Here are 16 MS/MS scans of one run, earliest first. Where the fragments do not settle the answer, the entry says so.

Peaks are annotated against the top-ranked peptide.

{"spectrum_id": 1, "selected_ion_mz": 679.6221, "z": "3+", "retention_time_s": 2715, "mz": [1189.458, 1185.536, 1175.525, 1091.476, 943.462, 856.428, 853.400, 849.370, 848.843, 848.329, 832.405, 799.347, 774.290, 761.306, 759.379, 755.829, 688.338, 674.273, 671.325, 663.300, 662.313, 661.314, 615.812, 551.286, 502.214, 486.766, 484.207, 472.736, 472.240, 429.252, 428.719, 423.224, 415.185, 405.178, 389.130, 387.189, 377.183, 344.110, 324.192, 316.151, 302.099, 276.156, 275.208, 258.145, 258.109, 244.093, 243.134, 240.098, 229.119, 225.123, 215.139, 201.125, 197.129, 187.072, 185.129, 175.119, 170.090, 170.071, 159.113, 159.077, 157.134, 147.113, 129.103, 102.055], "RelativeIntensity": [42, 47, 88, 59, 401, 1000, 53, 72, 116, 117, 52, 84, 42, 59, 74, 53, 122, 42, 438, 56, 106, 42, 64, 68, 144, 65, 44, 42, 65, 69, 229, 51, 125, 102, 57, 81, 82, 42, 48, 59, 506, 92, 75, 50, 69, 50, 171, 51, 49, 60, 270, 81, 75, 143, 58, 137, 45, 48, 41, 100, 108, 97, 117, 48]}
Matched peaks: 147.11 y1; 275.21 y2; 1189.46 y10; 674.27 y12^2; 761.31 y14^2; 848.33 y16^2; 243.13 b2; 129.10 y1-18; 688.34 y6-17; 1091.48 y10-98; 755.83 y15-98^2; 799.35 y16-98^2; 225.12 b2-18; 324.19 b3-18; 102.06 a1; 215.14 a2
Top candidate: ELVSSSSSASDS[Phospho]DSEVDKK
Confidence: 30%
Runners-up: ELVSSSSSASDSDS[Phospho]EVDKK [25%]; ELVSSSSSAS[Phospho]DSDSEVDKK [25%]; something else [20%]

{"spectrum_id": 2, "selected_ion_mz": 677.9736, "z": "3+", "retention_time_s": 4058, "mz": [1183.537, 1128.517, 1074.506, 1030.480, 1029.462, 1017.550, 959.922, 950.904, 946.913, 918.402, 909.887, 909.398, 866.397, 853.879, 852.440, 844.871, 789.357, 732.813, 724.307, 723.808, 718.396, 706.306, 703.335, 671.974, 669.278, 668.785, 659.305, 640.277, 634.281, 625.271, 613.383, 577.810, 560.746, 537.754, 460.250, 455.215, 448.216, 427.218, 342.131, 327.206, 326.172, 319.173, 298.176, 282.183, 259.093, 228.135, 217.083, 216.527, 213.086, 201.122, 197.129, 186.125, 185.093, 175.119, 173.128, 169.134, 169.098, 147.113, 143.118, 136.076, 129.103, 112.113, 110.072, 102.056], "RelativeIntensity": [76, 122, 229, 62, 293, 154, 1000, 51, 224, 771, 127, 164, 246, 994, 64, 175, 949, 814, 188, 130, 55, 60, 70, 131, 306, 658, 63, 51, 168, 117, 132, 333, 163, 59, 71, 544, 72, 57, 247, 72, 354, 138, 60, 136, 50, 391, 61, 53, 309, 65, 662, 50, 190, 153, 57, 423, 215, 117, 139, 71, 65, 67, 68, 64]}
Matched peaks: 175.12 y1; 319.17 y3; 448.22 y4; 706.31 y6; 560.75 y9^2; 625.27 y10^2; 668.79 y11^2; 732.81 y12^2; 789.36 y13^2; 853.88 y14^2; 918.40 y15^2; 946.91 y16^2; 197.13 b2; 326.17 b3; 455.22 b4; 723.81 y12-18^2; 724.31 y12-17^2; 844.87 y14-18^2; 909.40 y15-18^2; 909.89 y15-17^2; 112.11 a1; 169.13 a2; 298.18 a3; 427.22 a4; 671.97 parent-18^3; 217.08 int SE; 259.09 int EE; 102.06 imm E
Top candidate: [Delta:H(2)C(2)]-LGEELQSEREEEEEGSR
Confidence: 80%
Runners-up: something else [20%]

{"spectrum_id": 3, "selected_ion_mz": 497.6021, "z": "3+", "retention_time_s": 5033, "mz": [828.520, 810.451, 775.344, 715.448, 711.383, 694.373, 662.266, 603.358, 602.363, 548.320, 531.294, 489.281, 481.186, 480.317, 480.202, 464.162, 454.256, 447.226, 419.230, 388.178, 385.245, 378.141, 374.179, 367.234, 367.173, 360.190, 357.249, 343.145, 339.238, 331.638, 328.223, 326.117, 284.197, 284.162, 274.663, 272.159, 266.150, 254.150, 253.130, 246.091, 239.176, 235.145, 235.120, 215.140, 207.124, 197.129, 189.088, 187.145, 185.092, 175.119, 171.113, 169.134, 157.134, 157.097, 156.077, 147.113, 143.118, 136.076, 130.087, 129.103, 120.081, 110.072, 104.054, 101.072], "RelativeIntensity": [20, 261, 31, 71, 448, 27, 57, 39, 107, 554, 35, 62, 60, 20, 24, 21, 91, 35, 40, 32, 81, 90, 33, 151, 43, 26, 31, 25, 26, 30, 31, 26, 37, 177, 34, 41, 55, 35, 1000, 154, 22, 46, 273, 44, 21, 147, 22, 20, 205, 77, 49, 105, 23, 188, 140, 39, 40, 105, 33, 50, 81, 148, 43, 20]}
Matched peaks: 175.12 y1; 489.28 y4; 602.36 y5; 715.45 y6; 828.52 y7; 662.27 b6; 331.64 b6^2; 775.34 b7; 388.18 b7^2; 189.09 a2; 110.07 imm H
Top candidate: TDGHNHLIINLSR with an M+1 precursor
Confidence: 70%
Runners-up: something else [30%]

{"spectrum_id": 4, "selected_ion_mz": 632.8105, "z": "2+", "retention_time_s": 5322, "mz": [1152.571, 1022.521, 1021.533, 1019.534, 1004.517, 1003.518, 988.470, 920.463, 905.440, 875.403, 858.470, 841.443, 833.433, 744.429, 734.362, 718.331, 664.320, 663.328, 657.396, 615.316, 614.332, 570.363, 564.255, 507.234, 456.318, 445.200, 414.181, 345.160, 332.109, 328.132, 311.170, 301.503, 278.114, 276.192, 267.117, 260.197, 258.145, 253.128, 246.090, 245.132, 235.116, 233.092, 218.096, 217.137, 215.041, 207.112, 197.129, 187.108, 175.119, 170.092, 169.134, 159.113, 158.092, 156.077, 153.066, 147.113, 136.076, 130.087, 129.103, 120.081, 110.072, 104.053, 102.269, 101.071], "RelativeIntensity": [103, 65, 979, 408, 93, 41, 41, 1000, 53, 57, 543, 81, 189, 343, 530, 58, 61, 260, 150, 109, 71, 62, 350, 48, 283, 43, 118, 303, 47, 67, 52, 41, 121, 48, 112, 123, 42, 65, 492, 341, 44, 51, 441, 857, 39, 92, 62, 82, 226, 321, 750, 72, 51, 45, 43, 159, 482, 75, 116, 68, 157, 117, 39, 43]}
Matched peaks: 175.12 y1; 507.23 y4; 564.26 y5; 663.33 y6; 734.36 y7; 833.43 y8; 920.46 y9; 1019.53 y10; 246.09 b2; 345.16 b3; 158.09 y1-17; 328.13 b3-17; 414.18 b4-18; 218.10 a2; 258.15 int SVA; 104.05 imm M
Top candidate: NMVSVAVGC[Carbamidomethyl]ATR
Confidence: 99%
Runners-up: none close
Modifications: carbamidomethylation on C9; Molecular formula: C50H89N17O17S2; Mass error: +0.1 ppm

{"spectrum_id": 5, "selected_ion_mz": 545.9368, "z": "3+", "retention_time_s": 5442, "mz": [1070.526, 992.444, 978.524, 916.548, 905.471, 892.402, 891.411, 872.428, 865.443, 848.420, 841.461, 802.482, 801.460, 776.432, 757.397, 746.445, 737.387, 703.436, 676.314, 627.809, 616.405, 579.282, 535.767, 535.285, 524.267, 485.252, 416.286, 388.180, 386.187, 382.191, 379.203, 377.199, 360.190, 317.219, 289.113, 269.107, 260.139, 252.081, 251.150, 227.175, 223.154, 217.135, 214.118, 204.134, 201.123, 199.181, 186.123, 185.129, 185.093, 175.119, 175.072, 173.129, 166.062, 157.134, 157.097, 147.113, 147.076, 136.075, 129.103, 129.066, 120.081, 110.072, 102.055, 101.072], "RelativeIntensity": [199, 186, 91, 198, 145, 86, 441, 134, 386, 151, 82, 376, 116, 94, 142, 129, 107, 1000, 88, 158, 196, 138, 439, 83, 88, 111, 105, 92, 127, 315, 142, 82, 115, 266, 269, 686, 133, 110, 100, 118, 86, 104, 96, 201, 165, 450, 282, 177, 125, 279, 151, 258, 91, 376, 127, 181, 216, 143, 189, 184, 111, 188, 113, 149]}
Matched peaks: 175.12 y1; 485.25 y3; 757.40 y5; 379.20 y5^2; 872.43 y6; 1070.53 y8; 535.77 y8^2; 579.28 y9^2; 627.81 y10^2; 269.11 b2; 382.19 b3; 388.18 int DSK[Carbamidomethyl]; 110.07 imm H; 120.08 imm F; 136.08 imm Y
Top candidate: MHLPSPTDSK[Carbamidomethyl]FYR
Confidence: 75%
Runners-up: something else [25%]

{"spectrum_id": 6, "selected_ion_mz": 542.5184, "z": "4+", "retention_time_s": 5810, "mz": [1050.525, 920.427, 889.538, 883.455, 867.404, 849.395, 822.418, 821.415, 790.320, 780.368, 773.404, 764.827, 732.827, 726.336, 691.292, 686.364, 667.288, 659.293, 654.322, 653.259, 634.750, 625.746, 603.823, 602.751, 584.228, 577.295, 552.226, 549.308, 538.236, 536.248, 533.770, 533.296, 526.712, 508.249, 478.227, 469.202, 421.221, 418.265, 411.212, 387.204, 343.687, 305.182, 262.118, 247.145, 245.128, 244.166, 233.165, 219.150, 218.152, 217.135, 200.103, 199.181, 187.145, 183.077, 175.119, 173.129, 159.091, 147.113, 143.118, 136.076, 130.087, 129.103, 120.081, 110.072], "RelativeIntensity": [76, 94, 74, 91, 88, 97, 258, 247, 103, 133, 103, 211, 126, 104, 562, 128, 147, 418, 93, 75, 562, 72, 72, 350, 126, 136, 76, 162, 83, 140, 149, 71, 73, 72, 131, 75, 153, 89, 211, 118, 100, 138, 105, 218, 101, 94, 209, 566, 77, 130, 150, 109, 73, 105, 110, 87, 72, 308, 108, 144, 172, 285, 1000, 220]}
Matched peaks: 147.11 y1; 533.30 y5; 1050.53 y9; 200.10 b2; 129.10 y1-18; 130.09 y1-17; 654.32 y11-17^2; 183.08 b2-17; 110.07 imm H; 136.08 imm Y; 159.09 imm W
Top candidate: AQLLQC[Carbamidomethyl]QHHPAWYGDTLK with an M+1 precursor
Confidence: 55%
Runners-up: something else [45%]

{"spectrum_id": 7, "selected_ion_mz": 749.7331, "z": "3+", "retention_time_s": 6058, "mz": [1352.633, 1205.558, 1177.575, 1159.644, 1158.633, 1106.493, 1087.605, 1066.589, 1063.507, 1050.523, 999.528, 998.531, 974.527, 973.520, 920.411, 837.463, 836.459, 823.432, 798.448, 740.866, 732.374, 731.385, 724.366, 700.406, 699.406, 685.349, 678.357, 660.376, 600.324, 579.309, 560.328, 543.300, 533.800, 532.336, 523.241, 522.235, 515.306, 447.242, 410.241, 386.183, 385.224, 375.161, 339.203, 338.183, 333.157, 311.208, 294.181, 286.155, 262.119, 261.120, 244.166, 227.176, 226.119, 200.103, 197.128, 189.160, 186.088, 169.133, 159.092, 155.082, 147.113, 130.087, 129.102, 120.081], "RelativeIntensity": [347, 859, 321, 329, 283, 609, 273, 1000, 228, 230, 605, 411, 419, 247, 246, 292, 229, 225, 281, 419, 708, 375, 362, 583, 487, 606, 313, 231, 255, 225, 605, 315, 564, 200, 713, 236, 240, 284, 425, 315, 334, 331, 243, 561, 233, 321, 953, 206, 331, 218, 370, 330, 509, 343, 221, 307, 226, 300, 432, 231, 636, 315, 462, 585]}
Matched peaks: 147.11 y1; 244.17 y2; 1066.59 y10; 533.80 y10^2; 678.36 b6; 129.10 y1-18; 130.09 y1-17; 1063.51 b10-18
Top candidate: QLHEAVTNTSVPVQNAVDVPK with an M+1 precursor
Confidence: 60%
Runners-up: something else [40%]

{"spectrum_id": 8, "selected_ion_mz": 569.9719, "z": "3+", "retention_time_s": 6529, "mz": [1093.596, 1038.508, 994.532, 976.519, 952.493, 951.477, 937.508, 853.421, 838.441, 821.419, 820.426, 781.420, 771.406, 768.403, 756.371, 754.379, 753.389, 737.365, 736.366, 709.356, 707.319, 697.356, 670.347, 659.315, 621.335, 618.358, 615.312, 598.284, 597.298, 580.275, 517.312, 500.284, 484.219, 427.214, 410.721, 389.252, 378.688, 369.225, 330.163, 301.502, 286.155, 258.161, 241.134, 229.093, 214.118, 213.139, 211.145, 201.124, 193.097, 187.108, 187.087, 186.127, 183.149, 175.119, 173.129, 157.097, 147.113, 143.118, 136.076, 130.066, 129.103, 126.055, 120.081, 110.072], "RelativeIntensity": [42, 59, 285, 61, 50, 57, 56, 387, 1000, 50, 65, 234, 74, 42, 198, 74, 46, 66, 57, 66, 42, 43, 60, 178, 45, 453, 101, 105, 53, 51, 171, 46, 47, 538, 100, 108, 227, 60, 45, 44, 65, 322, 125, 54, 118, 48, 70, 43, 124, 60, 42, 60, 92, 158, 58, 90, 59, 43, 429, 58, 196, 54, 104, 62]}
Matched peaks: 175.12 y1; 389.25 y3; 517.31 y4; 618.36 y5; 781.42 y6; 838.44 y7; 937.51 y8; 994.53 y9; 1093.60 y10; 214.12 b2; 615.31 b6; 771.41 b8; 500.28 y4-17; 820.43 y7-18; 821.42 y7-17; 410.72 y7-18^2; 976.52 y9-18; 484.22 b5-18; 597.30 b6-18; 598.28 b6-17; 697.36 b7-17; 753.39 b8-18; 754.38 b8-17; 129.10 int VG-28; 157.10 int VG; 173.13 int SL-28; 201.12 int SL; 229.09 int NN; 136.08 imm Y
Top candidate: VNNSSLVGVGYTQTLR
Confidence: 99%
Runners-up: none close
Modifications: none; Molecular formula: C73H122N22O25; Mass error: -0.7 ppm

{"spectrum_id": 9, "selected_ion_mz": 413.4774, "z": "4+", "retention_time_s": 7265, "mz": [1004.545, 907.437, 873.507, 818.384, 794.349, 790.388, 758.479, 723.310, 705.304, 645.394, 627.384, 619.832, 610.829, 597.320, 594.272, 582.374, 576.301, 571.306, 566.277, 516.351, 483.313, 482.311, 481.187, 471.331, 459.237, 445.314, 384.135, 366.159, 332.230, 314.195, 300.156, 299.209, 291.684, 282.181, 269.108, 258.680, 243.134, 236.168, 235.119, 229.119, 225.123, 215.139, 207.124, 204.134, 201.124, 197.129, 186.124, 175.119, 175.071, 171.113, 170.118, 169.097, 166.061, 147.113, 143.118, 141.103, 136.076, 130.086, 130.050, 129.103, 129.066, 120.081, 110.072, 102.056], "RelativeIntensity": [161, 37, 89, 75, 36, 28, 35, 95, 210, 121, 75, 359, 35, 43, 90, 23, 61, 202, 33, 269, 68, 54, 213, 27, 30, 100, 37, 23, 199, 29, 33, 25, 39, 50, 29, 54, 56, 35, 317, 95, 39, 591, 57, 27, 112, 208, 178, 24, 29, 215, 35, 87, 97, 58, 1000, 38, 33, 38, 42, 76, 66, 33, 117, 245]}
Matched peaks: 147.11 y1; 332.23 y2; 445.31 y3; 516.35 y4; 258.68 y4^2; 645.39 y5; 758.48 y6; 873.51 y7; 1004.55 y8; 571.31 y9^2; 619.83 y10^2; 171.11 b2; 300.16 b3; 129.10 y1-18; 130.09 y1-17; 627.38 y5-18; 314.20 y5-18^2; 610.83 y10-18^2; 143.12 a2; 201.12 int VE-28; 207.12 int PH-28; 215.14 int EI-28; 225.12 int EI-18; 229.12 int VE; 235.12 int PH; 243.13 int EI; 269.11 int HM; 299.21 int LK[Carbamidomethyl]; 366.16 int PHM; 384.14 int HMD; 481.19 int PHMD; 594.27 int PHMDI; 723.31 int PHMDIE; 102.06 imm E; 110.07 imm H
Top candidate: AVEIPHMDIEALK[Carbamidomethyl]K
Confidence: 75%
Runners-up: something else [25%]

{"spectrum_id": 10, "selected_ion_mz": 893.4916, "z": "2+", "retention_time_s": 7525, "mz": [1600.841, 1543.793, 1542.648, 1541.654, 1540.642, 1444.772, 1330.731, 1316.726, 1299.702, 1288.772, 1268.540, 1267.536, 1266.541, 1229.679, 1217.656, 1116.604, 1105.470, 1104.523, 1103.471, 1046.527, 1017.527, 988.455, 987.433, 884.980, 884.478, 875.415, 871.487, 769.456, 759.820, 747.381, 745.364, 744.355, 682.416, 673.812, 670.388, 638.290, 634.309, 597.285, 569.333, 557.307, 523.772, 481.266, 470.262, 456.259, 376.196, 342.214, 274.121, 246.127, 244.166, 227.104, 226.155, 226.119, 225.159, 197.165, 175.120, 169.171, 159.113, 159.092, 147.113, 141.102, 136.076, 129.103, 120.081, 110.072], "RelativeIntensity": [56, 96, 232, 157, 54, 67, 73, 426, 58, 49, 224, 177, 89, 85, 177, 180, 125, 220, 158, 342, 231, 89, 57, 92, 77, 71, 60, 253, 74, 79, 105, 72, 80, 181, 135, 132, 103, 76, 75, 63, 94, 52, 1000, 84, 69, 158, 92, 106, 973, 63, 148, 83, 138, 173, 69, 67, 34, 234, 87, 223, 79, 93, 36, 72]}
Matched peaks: 147.11 y1; 244.17 y2; 470.26 y4; 569.33 y5; 682.42 y6; 1017.53 y9; 1116.60 y10; 1229.68 y11; 1330.73 y12; 1444.77 y13; 342.21 b3; 456.26 b4; 557.31 b5; 670.39 b6; 769.46 b7; 1217.66 b11; 1316.73 b12; 129.10 y1-18; 226.16 y2-18; 226.12 b2-17; 1299.70 b12-17; 884.98 parent-17^2; 227.10 int PE; 136.08 imm Y
Top candidate: K[Carbamidomethyl]GVNTLVGYDLVPEPK
Confidence: 70%
Runners-up: [Carbamidomethyl]-KGVNTLVGYDLVPEPK [5%]; something else [25%]

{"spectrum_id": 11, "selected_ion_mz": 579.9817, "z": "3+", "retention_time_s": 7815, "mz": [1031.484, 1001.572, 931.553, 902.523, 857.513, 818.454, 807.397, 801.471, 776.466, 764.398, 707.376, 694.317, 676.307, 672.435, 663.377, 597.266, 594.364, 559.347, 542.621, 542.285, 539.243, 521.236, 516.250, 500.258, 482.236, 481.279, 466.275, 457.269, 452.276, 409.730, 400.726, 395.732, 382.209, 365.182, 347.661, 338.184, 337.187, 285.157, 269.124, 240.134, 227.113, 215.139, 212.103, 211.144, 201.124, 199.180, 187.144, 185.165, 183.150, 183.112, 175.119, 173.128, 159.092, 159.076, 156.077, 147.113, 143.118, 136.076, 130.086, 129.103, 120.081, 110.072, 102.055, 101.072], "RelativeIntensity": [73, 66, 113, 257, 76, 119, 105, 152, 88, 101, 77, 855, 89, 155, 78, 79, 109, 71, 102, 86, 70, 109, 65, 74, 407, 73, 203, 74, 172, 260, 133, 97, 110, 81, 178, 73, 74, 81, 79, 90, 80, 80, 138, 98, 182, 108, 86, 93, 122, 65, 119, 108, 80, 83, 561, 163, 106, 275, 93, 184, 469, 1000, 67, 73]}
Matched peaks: 156.08 y1; 227.11 y2; 482.24 y5; 597.27 y6; 694.32 y7; 347.66 y7^2; 807.40 y8; 1031.48 y10; 516.25 y10^2; 707.38 y14^2; 764.40 y15^2; 542.29 y16^3; 211.14 b2; 382.21 b4; 594.36 b6; 931.55 b9; 466.28 b9^2; 676.31 y7-18; 365.18 b4-17; 776.47 b8-18; 457.27 b9-18^2; 183.15 a2; 173.13 int LS-28; 183.11 int LS-18; 201.12 int LS; 212.10 int PN; 269.12 int PNG; 285.16 int NGL; 338.18 int LSH; 481.28 int PNGLV; 539.24 int PDGPTA; 110.07 imm H; 542.62 y16^3+i
Top candidate: IPNGLVLSHLPDGPTAH
Confidence: 99%
Runners-up: none close
Modifications: none; Molecular formula: C78H124N22O23; Mass error: +1.3 ppm

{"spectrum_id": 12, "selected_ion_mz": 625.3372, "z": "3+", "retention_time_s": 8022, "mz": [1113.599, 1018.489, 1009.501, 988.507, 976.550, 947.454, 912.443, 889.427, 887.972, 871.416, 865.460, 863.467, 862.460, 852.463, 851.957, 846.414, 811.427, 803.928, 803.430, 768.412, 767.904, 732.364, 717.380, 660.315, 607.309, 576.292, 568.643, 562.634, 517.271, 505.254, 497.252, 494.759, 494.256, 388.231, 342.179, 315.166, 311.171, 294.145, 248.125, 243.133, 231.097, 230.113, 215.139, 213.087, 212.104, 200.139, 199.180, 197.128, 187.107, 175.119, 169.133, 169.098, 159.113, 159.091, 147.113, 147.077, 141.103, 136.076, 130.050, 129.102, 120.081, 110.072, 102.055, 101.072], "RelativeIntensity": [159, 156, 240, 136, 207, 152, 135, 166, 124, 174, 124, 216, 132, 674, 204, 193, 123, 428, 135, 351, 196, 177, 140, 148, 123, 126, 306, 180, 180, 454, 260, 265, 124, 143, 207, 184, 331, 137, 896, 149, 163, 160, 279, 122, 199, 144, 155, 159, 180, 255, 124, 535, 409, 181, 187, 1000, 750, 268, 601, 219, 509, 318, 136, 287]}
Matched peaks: 175.12 y1; 388.23 y4; 517.27 y5; 732.36 y7; 846.41 y8; 947.45 y9; 1018.49 y10; 562.63 y16^3; 187.11 b2; 315.17 b3; 169.10 b2-18; 159.11 a2; 101.07 imm Q; 102.06 imm E
Top candidate: SVQLAIEIATNSQEAAAR with an M+2 precursor
Confidence: 99%
Runners-up: none close
Modifications: none; Molecular formula: C78H134N24O29

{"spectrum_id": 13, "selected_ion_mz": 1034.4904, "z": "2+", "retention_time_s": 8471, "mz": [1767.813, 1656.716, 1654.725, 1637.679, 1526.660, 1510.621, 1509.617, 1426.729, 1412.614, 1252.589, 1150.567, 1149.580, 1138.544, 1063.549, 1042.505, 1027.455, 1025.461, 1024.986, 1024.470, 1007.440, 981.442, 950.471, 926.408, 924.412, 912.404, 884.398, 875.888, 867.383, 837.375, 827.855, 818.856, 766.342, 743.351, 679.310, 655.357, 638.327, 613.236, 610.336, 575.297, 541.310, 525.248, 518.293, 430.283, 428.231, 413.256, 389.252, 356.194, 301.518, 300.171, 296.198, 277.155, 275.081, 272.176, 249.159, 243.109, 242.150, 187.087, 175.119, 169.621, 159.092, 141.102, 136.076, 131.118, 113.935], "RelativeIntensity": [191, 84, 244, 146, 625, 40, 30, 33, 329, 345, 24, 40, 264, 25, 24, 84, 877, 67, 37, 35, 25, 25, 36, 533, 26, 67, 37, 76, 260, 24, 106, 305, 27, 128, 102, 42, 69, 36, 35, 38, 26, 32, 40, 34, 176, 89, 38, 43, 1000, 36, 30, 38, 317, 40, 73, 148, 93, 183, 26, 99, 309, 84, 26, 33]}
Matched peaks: 175.12 y1; 389.25 y3; 518.29 y4; 1024.47 y9; 1252.59 y11; 1412.61 y12; 1526.66 y13; 1654.73 y14; 827.86 y14^2; 1767.81 y15; 884.40 y15^2; 300.17 b2; 413.26 b3; 541.31 b4; 655.36 b5; 1007.44 y9-17; 1637.68 y14-17; 818.86 y14-18^2; 875.89 y15-17^2; 638.33 b5-17; 912.40 b7-18; 272.18 a2; 1024.99 parent-18^2; 242.15 int LQ; 243.11 int QN; 275.08 int NC[Carbamidomethyl]; 356.19 int LQN; 428.23 int WLQ; 159.09 imm W
Top candidate: LWLQNC[Carbamidomethyl]N[Deamidated]LTSASC[Carbamidomethyl]ETLR with an M+1 precursor
Confidence: 90%
Runners-up: none close
Modifications: carbamidomethylation on C6, deamidation on N7 and carbamidomethylation on C13; Molecular formula: C86H139N25O30S2

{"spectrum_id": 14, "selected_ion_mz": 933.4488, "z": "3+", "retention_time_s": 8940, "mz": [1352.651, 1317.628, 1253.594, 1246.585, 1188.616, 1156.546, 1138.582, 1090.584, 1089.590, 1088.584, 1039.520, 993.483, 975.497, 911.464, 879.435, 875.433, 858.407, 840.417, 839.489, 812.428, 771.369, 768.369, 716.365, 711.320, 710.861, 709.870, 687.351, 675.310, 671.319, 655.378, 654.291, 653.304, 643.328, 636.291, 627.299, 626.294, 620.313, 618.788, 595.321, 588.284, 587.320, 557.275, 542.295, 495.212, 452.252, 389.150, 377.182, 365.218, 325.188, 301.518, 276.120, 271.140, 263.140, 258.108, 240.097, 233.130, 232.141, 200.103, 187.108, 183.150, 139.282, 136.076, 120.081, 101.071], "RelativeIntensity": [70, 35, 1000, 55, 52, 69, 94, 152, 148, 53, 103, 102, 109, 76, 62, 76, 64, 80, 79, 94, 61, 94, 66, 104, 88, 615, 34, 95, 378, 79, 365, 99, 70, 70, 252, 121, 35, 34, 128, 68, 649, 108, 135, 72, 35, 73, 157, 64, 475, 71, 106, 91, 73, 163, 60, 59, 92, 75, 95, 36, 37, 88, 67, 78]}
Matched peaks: 232.14 y2; 716.37 y6; 879.44 y7; 993.48 y8; 1156.55 y9; 1253.59 y10; 627.30 y10^2; 1352.65 y11; 276.12 b3; 771.37 b8; 858.41 b9; 1246.59 b13; 1317.63 b14; 618.79 y10-17^2; 258.11 b3-18; 389.15 b4-18; 271.14 int AAQ; 325.19 int QVP; 365.22 int PGPL; 452.25 int PGPLS; 101.07 imm Q; 136.08 imm Y
Top candidate: STSMPGPLSPGYAAQVPYNYNQLEGR with an M+1 precursor
Confidence: 90%
Runners-up: none close
Modifications: none; Molecular formula: C123H185N33O40S

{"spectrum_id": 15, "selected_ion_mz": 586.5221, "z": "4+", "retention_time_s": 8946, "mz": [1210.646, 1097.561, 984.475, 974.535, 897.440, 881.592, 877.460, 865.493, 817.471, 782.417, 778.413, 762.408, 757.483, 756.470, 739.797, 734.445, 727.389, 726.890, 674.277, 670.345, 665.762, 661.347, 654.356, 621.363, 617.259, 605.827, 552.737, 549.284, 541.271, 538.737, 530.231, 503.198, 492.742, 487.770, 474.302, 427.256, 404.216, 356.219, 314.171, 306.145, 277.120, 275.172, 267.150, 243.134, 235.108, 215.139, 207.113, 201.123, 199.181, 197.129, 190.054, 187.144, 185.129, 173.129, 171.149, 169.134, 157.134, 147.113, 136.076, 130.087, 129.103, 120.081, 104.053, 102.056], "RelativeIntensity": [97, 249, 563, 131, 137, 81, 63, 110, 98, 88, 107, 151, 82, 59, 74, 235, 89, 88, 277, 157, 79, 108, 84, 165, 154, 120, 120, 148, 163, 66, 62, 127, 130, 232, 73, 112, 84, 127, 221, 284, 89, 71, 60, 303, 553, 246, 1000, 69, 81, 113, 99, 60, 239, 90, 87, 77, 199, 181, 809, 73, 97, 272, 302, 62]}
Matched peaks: 147.11 y1; 173.13 y3^2; 621.36 y5; 734.45 y6; 865.49 y7; 503.20 b9^2; 552.74 b10^2; 617.26 b11^2; 674.28 b12^2; 739.80 b13^2; 129.10 y1-18; 130.09 y1-17; 665.76 b12-17^2; 102.06 imm E; 104.05 imm M; 120.08 imm F
Top candidate: MN[Deamidated]GHHQQNGVENMMLFEVVK
Confidence: 40%
Runners-up: MNGHHQQN[Deamidated]GVENMMLFEVVK [35%]; something else [25%]

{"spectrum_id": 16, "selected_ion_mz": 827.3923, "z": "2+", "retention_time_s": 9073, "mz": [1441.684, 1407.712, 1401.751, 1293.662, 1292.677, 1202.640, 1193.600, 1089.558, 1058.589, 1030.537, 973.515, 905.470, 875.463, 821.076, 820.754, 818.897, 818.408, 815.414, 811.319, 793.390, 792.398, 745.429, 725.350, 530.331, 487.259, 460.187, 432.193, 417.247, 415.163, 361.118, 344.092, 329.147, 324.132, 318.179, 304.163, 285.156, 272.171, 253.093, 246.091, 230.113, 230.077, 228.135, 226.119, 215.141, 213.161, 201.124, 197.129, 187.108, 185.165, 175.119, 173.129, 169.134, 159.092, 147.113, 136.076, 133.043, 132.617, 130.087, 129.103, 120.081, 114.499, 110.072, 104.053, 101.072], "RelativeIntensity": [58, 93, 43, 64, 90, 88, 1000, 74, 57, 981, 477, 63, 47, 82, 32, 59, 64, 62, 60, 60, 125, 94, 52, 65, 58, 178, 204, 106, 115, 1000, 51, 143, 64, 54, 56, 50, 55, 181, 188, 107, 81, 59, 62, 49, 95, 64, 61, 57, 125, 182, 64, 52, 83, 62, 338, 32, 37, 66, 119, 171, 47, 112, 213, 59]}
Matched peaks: 175.12 y1; 304.16 y2; 417.25 y3; 530.33 y4; 973.52 y8; 487.26 y8^2; 1030.54 y9; 1193.60 y10; 1292.68 y11; 246.09 b2; 361.12 b3; 460.19 b4; 344.09 b3-17; 432.19 a4; 230.08 int ND; 329.15 int NDV; 101.07 imm Q; 104.05 imm M; 136.08 imm Y
Top candidate: MNDVYGPMSQILER with an M+1 precursor
Confidence: 99%
Runners-up: none close
Modifications: none; Molecular formula: C70H113N19O23S2

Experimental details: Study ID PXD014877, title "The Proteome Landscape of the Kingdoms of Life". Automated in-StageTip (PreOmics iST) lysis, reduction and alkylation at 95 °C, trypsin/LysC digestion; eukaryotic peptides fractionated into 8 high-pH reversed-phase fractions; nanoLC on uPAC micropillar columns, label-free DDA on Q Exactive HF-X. Recorded for this sample: organism: Gallus gallus; fraction: high-pH fraction 7. The sample was digested using trypsin. The peptide ions were fragmented by HCD.